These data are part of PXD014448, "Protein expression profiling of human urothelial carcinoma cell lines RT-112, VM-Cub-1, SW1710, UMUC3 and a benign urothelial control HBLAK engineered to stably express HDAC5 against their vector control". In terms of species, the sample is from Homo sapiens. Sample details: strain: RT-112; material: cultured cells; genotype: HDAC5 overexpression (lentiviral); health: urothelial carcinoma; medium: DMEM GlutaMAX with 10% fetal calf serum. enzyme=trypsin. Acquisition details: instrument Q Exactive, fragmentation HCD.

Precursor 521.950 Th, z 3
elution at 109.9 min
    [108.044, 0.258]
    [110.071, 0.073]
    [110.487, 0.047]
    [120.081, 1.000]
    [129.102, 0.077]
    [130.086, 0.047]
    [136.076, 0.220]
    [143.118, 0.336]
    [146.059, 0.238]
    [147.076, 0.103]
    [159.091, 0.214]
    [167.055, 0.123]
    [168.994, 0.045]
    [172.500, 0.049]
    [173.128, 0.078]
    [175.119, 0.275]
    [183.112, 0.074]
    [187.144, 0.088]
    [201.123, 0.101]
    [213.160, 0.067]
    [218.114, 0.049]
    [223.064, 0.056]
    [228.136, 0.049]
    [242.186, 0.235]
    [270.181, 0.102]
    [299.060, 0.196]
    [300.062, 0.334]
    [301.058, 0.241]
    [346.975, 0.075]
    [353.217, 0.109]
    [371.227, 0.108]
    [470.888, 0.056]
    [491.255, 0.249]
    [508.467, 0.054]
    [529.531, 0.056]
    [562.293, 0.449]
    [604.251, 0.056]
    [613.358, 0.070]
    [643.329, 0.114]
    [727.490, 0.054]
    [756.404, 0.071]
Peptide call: (+57.02)-LVTLEEFLASTQR
Confidence in the match: 0.70
Precursor neutral mass: 1562.828 Da
Peak annotations:
175.119	y1 +R
491.255	y4 +STQ
562.293	y5 +A
270.181	b2 +(+57.02)-LV
371.227	b3 +T
613.358	b5 +LE
353.217	b3-H2O
143.118	a1
242.186	a2
173.128	int(VT-CO)
183.112	int(VT-H2O)
201.123	int(VT)
120.081	imm(F)